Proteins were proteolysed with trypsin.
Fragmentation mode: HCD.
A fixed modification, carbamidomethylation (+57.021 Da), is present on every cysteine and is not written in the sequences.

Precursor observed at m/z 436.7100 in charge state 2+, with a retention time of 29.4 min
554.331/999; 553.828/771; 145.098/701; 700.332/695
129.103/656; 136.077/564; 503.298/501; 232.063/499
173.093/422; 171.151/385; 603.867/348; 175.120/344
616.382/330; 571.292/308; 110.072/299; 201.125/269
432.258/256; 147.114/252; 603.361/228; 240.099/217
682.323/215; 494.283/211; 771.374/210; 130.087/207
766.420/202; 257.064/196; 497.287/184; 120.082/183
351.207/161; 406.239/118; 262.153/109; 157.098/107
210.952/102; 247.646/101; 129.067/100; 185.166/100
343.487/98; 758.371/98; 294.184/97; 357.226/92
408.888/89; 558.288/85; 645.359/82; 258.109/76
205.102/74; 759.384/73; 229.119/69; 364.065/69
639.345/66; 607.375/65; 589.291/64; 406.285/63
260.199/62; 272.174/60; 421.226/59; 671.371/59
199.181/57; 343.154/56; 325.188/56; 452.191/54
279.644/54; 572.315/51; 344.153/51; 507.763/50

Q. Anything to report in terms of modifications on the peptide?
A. No reportable modification.

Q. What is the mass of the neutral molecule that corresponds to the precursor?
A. 871.405 Da, obtained as 2 × (m/z − 1.00728).

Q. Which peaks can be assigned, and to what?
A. 147.114: y1; 294.184: y2; 351.207: y3; 571.292: y5; 700.332: y6; 771.374: y7; 173.093: b2; 129.103: y1-H2O; 130.087: y1-NH3; 682.323: y6-H2O; 145.098: a2; 240.099: internal AEG-H2O; 258.109: internal AEG; 120.082: imm. F; 136.077: imm. Y

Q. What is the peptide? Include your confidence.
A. TAEGYGFK (confidence 90%)

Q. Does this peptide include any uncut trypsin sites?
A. No, none.

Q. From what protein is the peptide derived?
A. Receptor-type tyrosine-protein phosphatase U (PTPRU, Q92729), residues 888 to 895.